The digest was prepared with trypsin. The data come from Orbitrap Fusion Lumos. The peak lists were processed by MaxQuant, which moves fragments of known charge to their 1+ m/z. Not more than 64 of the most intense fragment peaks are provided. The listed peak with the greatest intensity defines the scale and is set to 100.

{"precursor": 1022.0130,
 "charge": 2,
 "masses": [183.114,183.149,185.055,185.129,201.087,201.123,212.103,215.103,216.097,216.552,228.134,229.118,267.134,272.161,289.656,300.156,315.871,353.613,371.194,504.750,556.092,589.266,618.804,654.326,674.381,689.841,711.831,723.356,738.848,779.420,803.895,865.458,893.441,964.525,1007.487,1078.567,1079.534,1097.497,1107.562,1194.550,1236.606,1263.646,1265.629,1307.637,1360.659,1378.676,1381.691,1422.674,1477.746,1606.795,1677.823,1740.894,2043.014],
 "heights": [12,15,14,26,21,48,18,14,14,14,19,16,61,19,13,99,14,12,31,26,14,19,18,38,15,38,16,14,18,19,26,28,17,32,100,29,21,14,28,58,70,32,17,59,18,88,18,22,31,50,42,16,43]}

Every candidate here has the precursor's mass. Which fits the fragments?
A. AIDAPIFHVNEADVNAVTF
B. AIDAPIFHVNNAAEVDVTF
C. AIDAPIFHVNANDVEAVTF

Final answer: C, AIDAPIFHVNANDVEAVTF. Compare the matched b and y ions: 10 for A, 9 for B and 14 for C.

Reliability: 99%
Ion assignments: 183.114 VT-H2O internal, 185.129 b(2), 201.087 EA internal, 201.123 VT internal, 215.103 DV internal, 229.118 ID internal, 267.134 y(2), 272.161 a(3), 300.156 b(3), 371.194 b(4), 689.841 b(13)++, 803.895 b(15)++, 865.458 b(8), 964.525 b(9), 1078.567 b(10), 1263.646 b(12), 1360.659 b(13)-H2O, 1378.676 b(13), 1477.746 b(14), 1606.795 b(15), 1677.823 b(16), 2043.014 precursor